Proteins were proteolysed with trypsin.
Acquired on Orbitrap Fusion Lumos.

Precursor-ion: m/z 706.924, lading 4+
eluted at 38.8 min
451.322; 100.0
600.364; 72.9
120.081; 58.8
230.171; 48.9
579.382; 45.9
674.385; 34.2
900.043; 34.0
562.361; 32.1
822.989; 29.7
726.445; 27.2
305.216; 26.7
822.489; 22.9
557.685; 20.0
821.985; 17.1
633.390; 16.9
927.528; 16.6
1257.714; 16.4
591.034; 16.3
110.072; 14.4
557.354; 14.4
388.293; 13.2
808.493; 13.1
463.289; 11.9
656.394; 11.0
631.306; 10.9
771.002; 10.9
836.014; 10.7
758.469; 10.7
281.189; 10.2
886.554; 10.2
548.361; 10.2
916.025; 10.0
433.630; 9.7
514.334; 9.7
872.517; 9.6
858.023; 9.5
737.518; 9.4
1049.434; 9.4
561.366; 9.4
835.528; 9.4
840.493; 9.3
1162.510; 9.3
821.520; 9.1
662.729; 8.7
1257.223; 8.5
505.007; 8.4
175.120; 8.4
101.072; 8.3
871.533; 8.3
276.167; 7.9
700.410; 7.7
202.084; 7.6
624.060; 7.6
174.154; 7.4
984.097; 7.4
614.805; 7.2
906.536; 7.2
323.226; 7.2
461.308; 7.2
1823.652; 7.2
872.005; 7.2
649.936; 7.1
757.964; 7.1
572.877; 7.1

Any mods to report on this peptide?
Reportable modification: yes; a TMTpro tag on the N-terminus, a TMTpro tag on K1, a TMTpro tag on K2 and a TMTpro tag on K13.

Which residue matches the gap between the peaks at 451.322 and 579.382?
The gap is 128.060, which matches glutamine (Q), residue mass 128.059.

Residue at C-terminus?
Lysine [K].

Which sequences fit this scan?
(tmtpro)-K(tmtpro)K(tmtpro)ELEEEVSNFQK(tmtpro), 0.99

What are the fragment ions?
101.072 [imm(Q)], 120.081 [imm(F)], 202.084 [int(SN)], 305.216 [whole tag], 433.630 [b3+++], 451.322 [y1], 514.334 [b5+++], 557.354 [b6+++], 557.685 [b6+++ iso1], 562.361 [y2-NH3], 579.382 [y2], 600.364 [b7+++], 633.390 [b8+++], 649.936 [b3++], 700.410 [b10+++], 726.445 [y3], 737.518 [b1], 771.002 [b5++], 822.489 [y4-H2O], 835.528 [b6++], 840.493 [y4], 900.043 [b7++], 927.528 [y5], 984.097 [b9-H2O++]

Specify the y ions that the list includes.
y1, y2, y3, y4 and y5.

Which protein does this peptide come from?
Septin-11 (Septin11, Q8C1B7), residues 385 to 397.